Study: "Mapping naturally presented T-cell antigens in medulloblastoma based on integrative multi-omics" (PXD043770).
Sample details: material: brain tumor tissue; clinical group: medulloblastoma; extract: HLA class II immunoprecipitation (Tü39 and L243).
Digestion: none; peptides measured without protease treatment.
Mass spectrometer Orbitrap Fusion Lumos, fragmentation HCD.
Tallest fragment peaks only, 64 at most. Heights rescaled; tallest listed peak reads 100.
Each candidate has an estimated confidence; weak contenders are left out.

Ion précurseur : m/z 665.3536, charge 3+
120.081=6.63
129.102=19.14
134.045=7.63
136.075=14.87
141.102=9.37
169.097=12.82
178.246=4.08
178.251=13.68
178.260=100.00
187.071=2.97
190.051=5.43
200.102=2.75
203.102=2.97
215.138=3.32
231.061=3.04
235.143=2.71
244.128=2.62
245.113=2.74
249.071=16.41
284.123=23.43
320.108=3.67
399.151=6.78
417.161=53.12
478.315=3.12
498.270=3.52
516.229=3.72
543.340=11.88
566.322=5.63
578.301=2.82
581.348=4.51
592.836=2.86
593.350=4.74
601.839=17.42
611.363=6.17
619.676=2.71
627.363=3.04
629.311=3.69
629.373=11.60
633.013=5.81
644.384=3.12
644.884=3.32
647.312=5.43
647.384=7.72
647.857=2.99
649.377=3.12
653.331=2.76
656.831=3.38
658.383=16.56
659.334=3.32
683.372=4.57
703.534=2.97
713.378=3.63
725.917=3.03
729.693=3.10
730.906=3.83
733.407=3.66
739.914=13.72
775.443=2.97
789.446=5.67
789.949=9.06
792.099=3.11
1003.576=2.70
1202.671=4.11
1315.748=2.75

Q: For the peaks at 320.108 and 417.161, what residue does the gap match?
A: The match is proline (P): gap 97.053, residue mass 97.053.

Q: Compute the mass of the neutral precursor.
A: Neutral mass = 3 × (m/z − 1.00728) = 1993.039 Da.

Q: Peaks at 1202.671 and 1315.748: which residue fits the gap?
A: For a gap of 113.077, the match is leucine or isoleucine (L/I), with residue mass 113.084.

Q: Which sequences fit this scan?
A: TTKKGSITSVQAIYVPADD - 99%

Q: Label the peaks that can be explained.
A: 417.161 = y4, 284.123 = int. PAD, 601.839 = b12++, 658.383 = b13++, 249.071 = y2, 136.075 = immonium Y, 739.914 = b14++, 789.949 = b15++ iso1, 134.045 = y1, 399.151 = y4-H2O, 789.446 = b15++, 566.322 = b11++, 1202.671 = b12, 730.906 = b14-H2O++, 516.229 = y5, 320.108 = y3, 649.377 = b13-H2O++, 231.061 = y2-H2O, 203.102 = b2, 592.836 = b12-H2O++, 1315.748 = b13, 1003.576 = b10

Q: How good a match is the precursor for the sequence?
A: Referenced to the computed m/z of 665.3529, the error is +1.1 ppm.

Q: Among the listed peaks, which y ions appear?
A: y1, y2, y3, y4 and y5.